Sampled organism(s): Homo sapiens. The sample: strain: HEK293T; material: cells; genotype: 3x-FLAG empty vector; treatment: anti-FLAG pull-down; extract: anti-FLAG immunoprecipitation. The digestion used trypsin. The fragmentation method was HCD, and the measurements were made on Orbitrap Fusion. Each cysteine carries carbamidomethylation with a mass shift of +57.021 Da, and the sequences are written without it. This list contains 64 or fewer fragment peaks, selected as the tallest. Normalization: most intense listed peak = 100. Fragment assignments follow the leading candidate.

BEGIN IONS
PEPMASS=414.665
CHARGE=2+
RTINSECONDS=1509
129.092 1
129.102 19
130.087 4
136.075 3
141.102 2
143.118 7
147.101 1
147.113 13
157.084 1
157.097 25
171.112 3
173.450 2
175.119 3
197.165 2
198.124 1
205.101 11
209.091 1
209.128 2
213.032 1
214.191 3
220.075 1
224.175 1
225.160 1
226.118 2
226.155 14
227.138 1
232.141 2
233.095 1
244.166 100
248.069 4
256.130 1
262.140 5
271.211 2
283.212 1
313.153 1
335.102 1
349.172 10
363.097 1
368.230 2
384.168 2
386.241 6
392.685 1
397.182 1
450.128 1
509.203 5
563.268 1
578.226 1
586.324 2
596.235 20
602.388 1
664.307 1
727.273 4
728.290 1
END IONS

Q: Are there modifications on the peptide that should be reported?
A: No.

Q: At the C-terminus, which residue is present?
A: K = lysine.

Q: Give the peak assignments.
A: 129.102 (y1-H2O), 130.087 (y1-NH3), 147.113 (y1), 205.101 (a2), 233.095 (b2), 262.140 (y2), 335.102 (internal-SCS), 349.172 (y3), 363.097 (internal-CSD), 450.128 (internal-SCSD), 509.203 (y4), 578.226 (y5-H2O), 596.235 (y5), 727.273 (y6)

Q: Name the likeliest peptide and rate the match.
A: TMSCSDK - near certain, 99%

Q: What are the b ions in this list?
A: b2.

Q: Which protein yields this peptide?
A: Double-stranded RNA-specific editase 1 (ADARB1, P78563), residues 553 to 559 (shared; other genes: 1).